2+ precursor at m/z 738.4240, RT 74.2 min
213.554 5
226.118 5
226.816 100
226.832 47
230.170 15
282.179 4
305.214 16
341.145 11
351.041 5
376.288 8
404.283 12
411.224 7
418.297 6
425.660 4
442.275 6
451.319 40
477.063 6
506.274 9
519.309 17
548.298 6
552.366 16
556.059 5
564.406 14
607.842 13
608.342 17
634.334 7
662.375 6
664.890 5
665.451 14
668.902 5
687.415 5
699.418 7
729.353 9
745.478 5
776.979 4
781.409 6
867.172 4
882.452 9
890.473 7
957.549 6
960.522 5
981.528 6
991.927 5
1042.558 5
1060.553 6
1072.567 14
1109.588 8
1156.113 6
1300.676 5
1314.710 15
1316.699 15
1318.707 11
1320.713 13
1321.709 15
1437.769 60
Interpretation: (tmtpro)-VN(deam)DFMLK(tmtpro) (0.99)
Modifications: a TMTpro tag on the N-terminus, deamidation on N2 and a TMTpro tag on K7
Chemical formula: C55[13C]14H112N10[15N]4O18S
Mass error: -1.1 ppm
Bonds covered: 6 of 6
From protein: AraC effector-binding domain-containing protein (Bd2765, Q6MJL0)
Neutral mass: 1474.833 Da
Stretches of unproven order: none
Labelled peaks:
213.554 5 none
226.118 5 none
226.816 100 none
226.832 47 none
230.170 15 none
282.179 4 none
305.214 16 cleaved tag
341.145 11 none
351.041 5 none
376.288 8 a1
404.283 12 b1
411.224 7 none
418.297 6 none
425.660 4 none
442.275 6 none
451.319 40 y1
477.063 6 none
506.274 9 none
519.309 17 b2
548.298 6 none
552.366 16 none
556.059 5 none
564.406 14 y2
607.842 13 none
608.342 17 none
634.334 7 b3
662.375 6 none
664.890 5 none
665.451 14 none
668.902 5 none
687.415 5 none
699.418 7 none
729.353 9 none
745.478 5 none
776.979 4 none
781.409 6 b4
867.172 4 none
882.452 9 none
890.473 7 none
957.549 6 y5
960.522 5 none
981.528 6 none
991.927 5 none
1042.558 5 none
1060.553 6 none
1072.567 14 y6
1109.588 8 none
1156.113 6 none
1300.676 5 none
1314.710 15 none
1316.699 15 none
1318.707 11 none
1320.713 13 none
1321.709 15 none
1437.769 60 none

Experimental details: Proteolysis: trypsin. MS/MS acquired on Orbitrap Fusion Lumos.